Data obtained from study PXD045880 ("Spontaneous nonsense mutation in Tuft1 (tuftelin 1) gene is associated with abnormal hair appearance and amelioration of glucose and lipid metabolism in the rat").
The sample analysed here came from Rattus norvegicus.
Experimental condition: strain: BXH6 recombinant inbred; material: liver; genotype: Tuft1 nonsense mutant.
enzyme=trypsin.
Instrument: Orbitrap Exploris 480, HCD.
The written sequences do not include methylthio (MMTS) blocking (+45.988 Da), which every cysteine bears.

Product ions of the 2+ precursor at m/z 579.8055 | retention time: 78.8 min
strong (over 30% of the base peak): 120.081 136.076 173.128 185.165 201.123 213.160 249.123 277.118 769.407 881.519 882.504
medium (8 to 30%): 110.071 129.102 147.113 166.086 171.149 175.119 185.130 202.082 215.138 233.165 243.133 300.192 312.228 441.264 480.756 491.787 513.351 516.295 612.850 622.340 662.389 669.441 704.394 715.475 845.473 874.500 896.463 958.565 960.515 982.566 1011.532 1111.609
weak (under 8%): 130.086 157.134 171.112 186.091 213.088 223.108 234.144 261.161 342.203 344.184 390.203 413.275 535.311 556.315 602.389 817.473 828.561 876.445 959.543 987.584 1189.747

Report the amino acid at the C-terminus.
Lysine, K.

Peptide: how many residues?
10 residues.

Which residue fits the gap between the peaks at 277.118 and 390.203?
That is a gap of 113.085, so it matches leucine or isoleucine (L/I) (residue mass 113.084).

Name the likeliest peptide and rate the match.
FEIFSTSISK [99%]

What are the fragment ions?
147.113 = y(1) | 234.144 = y(2) | 535.311 = y(5) | 622.340 = y(6) | 769.407 = y(7) | 1011.532 = y(9) | 277.118 = b(2) | 390.203 = b(3) | 129.102 = y(1)-H2O | 130.086 = y(1)-NH3 | 249.123 = a(2) | 120.081 = immonium F
Probably mixed in: TVVIVIETPDGVPIKR, 3+, precursor 579.35. Ions: 175.119 = y(1) | 201.123 = b(2) | 300.192 = b(3) | 413.275 = b(4) | 513.351 = y(4) | 669.441 = y(6) | 881.519 = y(8) | 982.566 = y(9) | 1111.609 = y(10)